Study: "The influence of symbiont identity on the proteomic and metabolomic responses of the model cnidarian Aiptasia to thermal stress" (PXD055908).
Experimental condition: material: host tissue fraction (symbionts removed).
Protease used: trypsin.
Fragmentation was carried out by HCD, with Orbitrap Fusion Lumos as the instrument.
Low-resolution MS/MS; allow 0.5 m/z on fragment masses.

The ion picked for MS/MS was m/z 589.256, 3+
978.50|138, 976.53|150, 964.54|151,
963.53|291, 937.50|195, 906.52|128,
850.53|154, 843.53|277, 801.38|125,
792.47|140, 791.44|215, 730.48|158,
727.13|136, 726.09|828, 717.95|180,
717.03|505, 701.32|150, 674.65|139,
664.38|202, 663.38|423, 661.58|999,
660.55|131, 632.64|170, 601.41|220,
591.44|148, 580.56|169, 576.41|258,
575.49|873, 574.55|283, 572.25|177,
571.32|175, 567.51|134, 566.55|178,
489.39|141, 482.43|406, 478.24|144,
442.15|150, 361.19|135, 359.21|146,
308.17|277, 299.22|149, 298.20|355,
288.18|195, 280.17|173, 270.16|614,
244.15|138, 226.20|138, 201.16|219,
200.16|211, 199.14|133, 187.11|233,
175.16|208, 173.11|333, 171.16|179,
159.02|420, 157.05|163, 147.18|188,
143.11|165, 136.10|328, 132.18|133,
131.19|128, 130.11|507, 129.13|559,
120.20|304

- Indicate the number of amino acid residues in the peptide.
  It contains 14 residues.

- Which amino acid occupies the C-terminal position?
  That is arginine (R).

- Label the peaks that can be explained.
  175.16	y1 +R
361.19	y2 +W
489.39	y3 +Q
663.38	y5 +SS
791.44	y6 +K
906.52	y7 +D
963.53	y8 +G
482.43	y8++
575.49	y9++ +W
661.58	y11++ +GD
726.09	y12++ +E
298.20	b2-H2O
288.18	a2
159.02	imm(W)
664.38	y5 isotope
792.47	y6 isotope
964.54	y8 isotope

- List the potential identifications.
  EWEGDWGDKSSQWR, secure, 99%

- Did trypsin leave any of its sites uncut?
  n = 1; after K9.

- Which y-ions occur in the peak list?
  y1, y2, y3, y5, y6, y7, y8, y9, y11 and y12.

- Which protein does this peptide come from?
  Uncharacterized protein (A0A913X0D8), residues 260 to 273 (other genes whose proteins hold it: 1).